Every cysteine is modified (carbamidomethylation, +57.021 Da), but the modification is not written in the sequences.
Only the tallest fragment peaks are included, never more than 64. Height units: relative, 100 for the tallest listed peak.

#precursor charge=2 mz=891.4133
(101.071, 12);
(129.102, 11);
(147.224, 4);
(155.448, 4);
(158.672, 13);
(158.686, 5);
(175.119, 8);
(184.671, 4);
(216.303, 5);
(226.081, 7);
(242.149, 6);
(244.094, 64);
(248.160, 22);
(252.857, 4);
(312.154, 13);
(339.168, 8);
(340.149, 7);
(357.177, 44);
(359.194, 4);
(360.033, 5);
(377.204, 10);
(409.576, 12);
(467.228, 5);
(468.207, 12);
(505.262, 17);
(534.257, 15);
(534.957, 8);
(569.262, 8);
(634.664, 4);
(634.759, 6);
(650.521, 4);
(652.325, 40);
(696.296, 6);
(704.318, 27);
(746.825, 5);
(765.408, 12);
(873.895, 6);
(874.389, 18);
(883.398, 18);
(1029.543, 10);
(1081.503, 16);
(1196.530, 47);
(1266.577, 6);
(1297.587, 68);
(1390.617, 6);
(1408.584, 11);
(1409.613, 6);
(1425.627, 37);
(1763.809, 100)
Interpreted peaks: 1297.587 -> y11, 244.094 -> b2, 1196.530 -> y10, 357.177 -> b3, 652.325 -> y5, 1425.627 -> y12, 704.318 -> y12-H2O 2+, 248.160 -> y2, 505.262 -> y4, 1081.503 -> y9, 468.207 -> b4-NH3, 765.408 -> y6, 101.071 -> a1, 129.102 -> y1-H2O, 377.204 -> y3, 569.262 -> b5-NH3, 339.168 -> b3-H2O, 226.081 -> b2-H2O, 340.149 -> b3-NH3, 242.149 -> int. IQ, 467.228 -> b4-H2O, 359.194 -> y3-H2O
Sequence: QDIQTDNSDIFQETK (0.99)
Mods: none | Formula: C74H116N20O31 | Calculated monoisotopic mass: 1780.8115 Da | Precursor mass error: +0.3 ppm | Matched intensity: 61% | Bonds covered: 10 of 14 | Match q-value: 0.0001 | Protein: Thyroid receptor-interacting protein 11 (TRIP11, Q15643) | Location: 984-998 | Species: Homo sapiens

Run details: Sample source (organism): Homo sapiens. Sample details: strain: HCT116; material: cells; treatment: DSP crosslinking; extract: immunoprecipitation, on-bead tryptic digest. The enzyme used for digestion was trypsin. The experiment used Q Exactive Plus as its mass spectrometer. Note that fragments of known charge are reported as if singly charged.